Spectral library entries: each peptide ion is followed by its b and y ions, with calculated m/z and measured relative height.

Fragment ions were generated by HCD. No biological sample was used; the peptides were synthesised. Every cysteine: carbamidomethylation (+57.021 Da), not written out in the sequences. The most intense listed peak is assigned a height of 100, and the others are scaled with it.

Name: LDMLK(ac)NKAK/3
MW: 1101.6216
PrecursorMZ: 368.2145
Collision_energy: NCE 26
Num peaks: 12
147.113 17 y1
218.150 11 y2
229.118 19 b2
315.700 10 y5^2
346.245 7 y3
360.159 7 b3
372.242 50 y6^2
437.763 66 y7^2
460.288 29 y4
495.276 100 y8^2
630.393 77 y5
743.477 63 y6

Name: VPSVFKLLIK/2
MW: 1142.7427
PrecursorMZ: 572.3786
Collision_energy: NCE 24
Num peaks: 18
147.113 7 y1
197.128 7 b2
260.197 3 y2
284.160 4 b3
383.229 3 b4
474.318 9 y8^2
486.365 2 y4
499.326 2 b9^2
522.844 100 y9^2
530.297 1 b5
614.460 3 y5
761.528 9 y6
771.476 1 b7
860.597 4 y7
884.560 4 b8
947.629 18 y8
997.644 6 b9
1044.682 4 y9

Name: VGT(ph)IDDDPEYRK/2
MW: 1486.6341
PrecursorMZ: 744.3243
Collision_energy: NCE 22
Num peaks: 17
147.113 2 y1
303.214 6 y2
338.111 13 b3
451.195 5 b4
466.277 12 y3
566.222 13 b5
575.772 14 y9^2
666.279 10 y10^2
681.249 21 b6
692.373 100 y5
694.790 9 y11^2
796.276 65 b7
807.400 28 y6
922.427 19 y7
1022.371 5 b9
1037.453 26 y8
1150.537 13 y9

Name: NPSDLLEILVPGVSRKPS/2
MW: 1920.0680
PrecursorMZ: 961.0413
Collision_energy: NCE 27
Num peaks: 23
203.103 100 y2
212.103 2 b2
414.162 5 b4
527.246 8 b5
574.331 4 y5
640.330 9 b6
730.421 2 y7
754.464 3 y14^2
769.373 13 b7
827.473 68 y8
855.493 4 y16^2
859.994 5 b16^2
882.457 16 b8
904.020 5 y17^2
908.520 2 b17^2
926.542 18 y9
995.541 16 b9
1039.626 16 y10
1094.609 14 b10
1152.710 10 y11
1281.753 8 y12
1394.837 4 y13
1507.921 1 y14

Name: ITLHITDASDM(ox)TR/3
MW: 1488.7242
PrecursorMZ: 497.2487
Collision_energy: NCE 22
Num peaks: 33
175.119 2 y1
212.105 1 y3^2
215.139 22 b2
269.618 9 y4^2
276.167 8 y2
289.687 3 b5^2
313.134 36 y5^2
340.211 9 b6^2
348.653 14 y6^2
397.724 25 b7^2
406.166 3 y7^2
423.202 17 y3
433.243 17 b8^2
456.690 5 y8^2
465.282 14 b4
476.759 10 b9^2
513.232 2 y9^2
534.272 6 b10^2
538.229 49 y4
578.366 7 b5
581.761 16 y10^2
607.790 3 b11^2
625.261 62 y5
638.304 58 y11^2
679.414 5 b6
688.827 100 y12^2
696.298 14 y6
794.441 22 b7
811.325 13 y7
865.478 20 b8
912.373 7 y8
952.510 2 b9
1025.457 5 y9

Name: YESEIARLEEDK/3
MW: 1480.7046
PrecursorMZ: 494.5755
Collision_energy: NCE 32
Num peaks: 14
147.113 16 y1
262.140 28 y2
293.113 16 b2
391.182 5 y3
430.727 5 y7^2
487.269 16 y8^2
520.225 3 y4
551.791 9 y9^2
595.307 100 y10^2
633.309 3 y5
659.828 37 y11^2
789.410 3 y6
860.447 9 y7
973.531 6 y8

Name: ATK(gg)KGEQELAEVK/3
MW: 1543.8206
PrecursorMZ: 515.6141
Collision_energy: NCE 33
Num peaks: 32
147.113 55 y1
173.092 34 b2
246.181 100 y2
272.166 1 b4^2
280.176 4 y5^2
365.198 6 b6^2
375.224 15 y3
408.727 3 y7^2
415.230 8 b3
429.227 5 b7^2
446.261 53 y4
493.749 13 b8^2
543.325 3 b4
550.291 12 b9^2
559.345 46 y5
565.806 25 y10^2
585.809 8 b10^2
600.346 2 b5
650.331 9 b11^2
686.875 44 y11^2
688.388 32 y6
699.865 2 b12^2
729.389 8 b6
737.399 18 y12^2
816.446 9 y7
857.448 2 b7
945.489 2 y8
986.490 5 b8
1002.510 14 y9
1099.574 1 b9
1130.605 5 y10
1170.611 1 b10

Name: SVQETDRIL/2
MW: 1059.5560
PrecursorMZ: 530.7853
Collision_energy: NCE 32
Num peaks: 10
132.102 10 y1
187.108 32 b2
315.166 9 b3
401.287 19 y3
437.735 6 y7^2
516.314 19 y4
617.362 62 y5
746.404 83 y6
816.385 12 b7
874.463 100 y7

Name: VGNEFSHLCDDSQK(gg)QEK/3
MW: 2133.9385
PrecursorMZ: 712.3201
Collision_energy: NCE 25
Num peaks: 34
147.113 5 y1
157.097 12 b2
271.140 7 b3
276.155 2 y2
400.183 6 b4
404.214 3 y3
431.225 4 y6^2
488.738 4 y7^2
547.251 2 b5
580.245 2 b10^2
626.267 3 y9^2
637.759 3 b11^2
646.352 8 y4
682.809 5 y10^2
745.304 2 b13^2
751.339 7 y11^2
771.342 3 b7
774.410 3 y5
794.855 19 y12^2
861.442 9 y6
866.373 3 b14^2
868.389 34 y13^2
884.426 3 b8
932.910 20 y14^2
976.469 5 y7
989.932 40 y15^2
994.924 3 b16^2
1018.442 100 y16^2
1044.457 2 b9
1091.496 5 y8
1159.484 3 b10
1251.527 5 y9
1274.511 2 b11
1364.611 3 y10

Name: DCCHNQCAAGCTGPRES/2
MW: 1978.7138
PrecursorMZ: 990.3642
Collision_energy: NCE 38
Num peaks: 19
276.065 57 b2
436.096 45 b3
488.246 38 y4
545.268 68 y5
573.154 67 b4
646.315 43 y6
687.197 64 b5
772.820 32 y14^2
806.346 21 y7
815.256 36 b6
852.835 10 y15^2
863.368 100 y8
934.405 85 y9
975.287 15 b7
1005.442 92 y10
1046.324 12 b8
1165.472 98 y11
1293.531 53 y12
1407.574 59 y13

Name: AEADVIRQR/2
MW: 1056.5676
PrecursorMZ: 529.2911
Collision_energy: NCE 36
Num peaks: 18
175.119 28 y1
201.087 55 b2
272.124 8 b3
286.685 3 y4^2
303.178 12 y2
336.219 100 y5^2
387.151 15 b4
393.733 7 y6^2
429.251 67 y7^2
459.279 3 y3
486.219 5 b5
493.773 12 y8^2
572.363 5 y4
671.431 3 y5
755.405 10 b7
786.458 5 y6
857.495 7 y7
883.463 6 b8